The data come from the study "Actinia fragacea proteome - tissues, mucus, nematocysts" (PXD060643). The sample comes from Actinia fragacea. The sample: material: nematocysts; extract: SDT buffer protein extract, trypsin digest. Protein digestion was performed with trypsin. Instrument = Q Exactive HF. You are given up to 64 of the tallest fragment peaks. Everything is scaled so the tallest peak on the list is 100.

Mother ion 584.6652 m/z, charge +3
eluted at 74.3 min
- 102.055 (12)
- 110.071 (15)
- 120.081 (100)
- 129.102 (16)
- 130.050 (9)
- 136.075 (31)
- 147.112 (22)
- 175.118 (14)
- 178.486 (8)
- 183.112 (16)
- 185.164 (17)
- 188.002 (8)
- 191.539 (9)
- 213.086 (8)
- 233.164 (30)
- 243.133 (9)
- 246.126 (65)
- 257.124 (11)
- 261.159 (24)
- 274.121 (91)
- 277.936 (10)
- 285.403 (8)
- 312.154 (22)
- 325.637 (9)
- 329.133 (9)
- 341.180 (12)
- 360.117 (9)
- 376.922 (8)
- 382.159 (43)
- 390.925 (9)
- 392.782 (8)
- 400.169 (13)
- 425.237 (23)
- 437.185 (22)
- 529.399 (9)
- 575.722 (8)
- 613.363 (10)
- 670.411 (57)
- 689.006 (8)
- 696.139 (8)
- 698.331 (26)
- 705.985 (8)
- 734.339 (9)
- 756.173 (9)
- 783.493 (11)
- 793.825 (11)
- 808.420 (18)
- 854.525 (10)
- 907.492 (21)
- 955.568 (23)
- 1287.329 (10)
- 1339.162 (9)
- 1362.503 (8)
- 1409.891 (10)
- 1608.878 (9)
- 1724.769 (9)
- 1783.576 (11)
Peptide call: TPEEQIVTALPDVLVK
Match confidence: high, 90%
Formula: C79H134N18O26 | Error: +1.2 ppm | Matched intensity: 17% | Bonds covered: 6 of 15 | Source protein: protein-serine/threonine phosphatase (LOC116287342, A0A6P8HB30) | Measured neutral mass: 1750.974 Da
Peak identities:
- 102.055 (12) (imm. E)
- 110.071 (15) (unknown)
- 120.081 (100) (unknown)
- 129.102 (16) (y(1)-H2O)
- 130.050 (9) (unknown)
- 136.075 (31) (unknown)
- 147.112 (22) (y(1))
- 175.118 (14) (unknown)
- 178.486 (8) (unknown)
- 183.112 (16) (unknown)
- 185.164 (17) (unknown)
- 188.002 (8) (unknown)
- 191.539 (9) (unknown)
- 213.086 (8) (unknown)
- 233.164 (30) (unknown)
- 243.133 (9) (unknown)
- 246.126 (65) (unknown)
- 257.124 (11) (unknown)
- 261.159 (24) (unknown)
- 274.121 (91) (unknown)
- 277.936 (10) (unknown)
- 285.403 (8) (unknown)
- 312.154 (22) (unknown)
- 325.637 (9) (unknown)
- 329.133 (9) (unknown)
- 341.180 (12) (unknown)
- 360.117 (9) (unknown)
- 376.922 (8) (unknown)
- 382.159 (43) (unknown)
- 390.925 (9) (unknown)
- 392.782 (8) (unknown)
- 400.169 (13) (unknown)
- 425.237 (23) (unknown)
- 437.185 (22) (unknown)
- 529.399 (9) (unknown)
- 575.722 (8) (unknown)
- 613.363 (10) (unknown)
- 670.411 (57) (y(6))
- 689.006 (8) (unknown)
- 696.139 (8) (unknown)
- 698.331 (26) (b(6))
- 705.985 (8) (unknown)
- 734.339 (9) (unknown)
- 756.173 (9) (unknown)
- 783.493 (11) (y(7))
- 793.825 (11) (unknown)
- 808.420 (18) (unknown)
- 854.525 (10) (y(8))
- 907.492 (21) (unknown)
- 955.568 (23) (y(9))
- 1287.329 (10) (unknown)
- 1339.162 (9) (unknown)
- 1362.503 (8) (unknown)
- 1409.891 (10) (unknown)
- 1608.878 (9) (unknown)
- 1724.769 (9) (unknown)
- 1783.576 (11) (unknown)